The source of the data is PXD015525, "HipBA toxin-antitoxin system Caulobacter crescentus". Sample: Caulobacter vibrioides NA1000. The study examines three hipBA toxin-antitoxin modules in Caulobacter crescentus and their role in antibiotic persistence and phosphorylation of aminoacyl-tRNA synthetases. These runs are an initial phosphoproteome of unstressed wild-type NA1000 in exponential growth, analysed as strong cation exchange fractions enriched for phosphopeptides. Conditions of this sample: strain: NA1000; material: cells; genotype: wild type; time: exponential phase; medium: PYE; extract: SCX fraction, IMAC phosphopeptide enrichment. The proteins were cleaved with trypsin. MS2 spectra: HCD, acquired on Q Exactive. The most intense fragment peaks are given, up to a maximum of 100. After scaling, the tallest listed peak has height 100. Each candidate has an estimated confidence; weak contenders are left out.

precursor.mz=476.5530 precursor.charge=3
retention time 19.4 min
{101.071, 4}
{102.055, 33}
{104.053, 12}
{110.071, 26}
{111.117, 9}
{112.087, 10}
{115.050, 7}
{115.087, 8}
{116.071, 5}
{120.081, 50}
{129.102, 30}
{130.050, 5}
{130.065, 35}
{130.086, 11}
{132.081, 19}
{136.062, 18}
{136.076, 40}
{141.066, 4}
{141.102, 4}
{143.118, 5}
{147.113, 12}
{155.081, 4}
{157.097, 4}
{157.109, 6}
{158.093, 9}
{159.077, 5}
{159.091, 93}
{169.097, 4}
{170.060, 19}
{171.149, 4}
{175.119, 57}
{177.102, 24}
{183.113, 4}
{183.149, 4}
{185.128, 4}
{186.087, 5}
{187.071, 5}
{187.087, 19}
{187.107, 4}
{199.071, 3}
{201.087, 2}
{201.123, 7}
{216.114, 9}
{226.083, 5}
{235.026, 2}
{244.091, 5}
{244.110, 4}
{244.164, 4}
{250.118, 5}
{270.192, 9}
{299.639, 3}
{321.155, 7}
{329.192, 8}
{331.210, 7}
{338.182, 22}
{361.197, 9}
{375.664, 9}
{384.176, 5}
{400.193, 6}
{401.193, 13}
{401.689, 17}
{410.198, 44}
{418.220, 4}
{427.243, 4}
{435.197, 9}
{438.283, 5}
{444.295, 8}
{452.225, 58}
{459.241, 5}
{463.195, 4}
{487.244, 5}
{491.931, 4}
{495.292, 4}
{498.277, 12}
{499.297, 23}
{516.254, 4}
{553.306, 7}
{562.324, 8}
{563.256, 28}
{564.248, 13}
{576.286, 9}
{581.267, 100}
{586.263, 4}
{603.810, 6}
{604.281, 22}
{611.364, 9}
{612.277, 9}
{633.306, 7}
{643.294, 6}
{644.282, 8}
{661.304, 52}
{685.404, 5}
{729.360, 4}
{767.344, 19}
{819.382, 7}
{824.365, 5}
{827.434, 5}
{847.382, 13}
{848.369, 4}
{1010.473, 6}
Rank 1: GFRNEGWENYR (99%)
Modified residues: none | Molecular formula: C63H86N20O19 | Precursor error: -0.4 ppm | Intensity explained: 59% | Organism: Caulobacter vibrioides | Stretches of unproven order: G1-F2, N4-E5
Peak annotations: 102.055 (imm(E)) | 112.087 (imm(R-NH3)) | 120.081 (imm(F)) | 136.076 (imm(Y)) | 157.109 (y(1)-H2O) | 158.093 (y(1)-NH3) | 159.077 (internal EG-CO) | 159.091 (imm(W)) | 175.119 (y(1)) | 177.102 (a(2)) | 187.071 (internal EG) | 187.087 (b(2)-H2O) | 216.114 (internal GW-CO) | 226.083 (internal NE-H2O) | 244.091 (internal NE) | 244.110 (internal GW) | 321.155 (y(2)-NH3) | 338.182 (y(2)) | 361.197 (b(3)) | 375.664 (y(5)-NH3++) | 384.176 (y(5)++) | 400.193 (internal RNE) | 418.220 (internal FRN) | 435.197 (y(3)-NH3) | 452.225 (y(3)) | 563.256 (y(4)-H2O) | 576.286 (a(5)) | 581.267 (y(4)) | 604.281 (b(5)) | 612.277 (y(9)++) | 633.306 (a(6)) | 643.294 (b(6)-H2O) | 644.282 (b(6)-NH3) | 661.304 (b(6)) | 767.344 (y(5)) | 819.382 (a(7)) | 824.365 (y(6)) | 847.382 (b(7))